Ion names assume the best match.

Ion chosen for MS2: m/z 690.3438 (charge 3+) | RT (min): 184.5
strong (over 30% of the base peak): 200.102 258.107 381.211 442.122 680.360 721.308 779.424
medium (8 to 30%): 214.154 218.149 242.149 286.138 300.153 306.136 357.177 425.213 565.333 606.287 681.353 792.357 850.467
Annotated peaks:
* 218.149 = y2
* 381.211 = y3
* 565.333 = y5
* 680.360 = y6
* 779.424 = y7
* 850.467 = y8
* 242.149 = b2
* 606.287 = b5
* 721.308 = b6
* 792.357 = b7
* 425.213 = b4-H2O
* 214.154 = a2
* 200.102 = int. AQ
* 258.107 = int. QE
* 286.138 = int. DAV
* 300.153 = int. EAV
* 357.177 = int. DAVA
Proposed peptides:
#1 (+57.02)-LASNYDAVAQEAVDAIYAK [75%]
Neutral mass: 2068.010 Da

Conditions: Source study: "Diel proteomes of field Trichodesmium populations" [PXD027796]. Sample conditions: organism: Trichodesmium; material: colonies of mixed morphology; setting: open ocean surface, subtropical Atlantic; extract: SDS protein extract, tryptic digest. Proteins were digested with trypsin. The spectra were recorded on Q Exactive HF.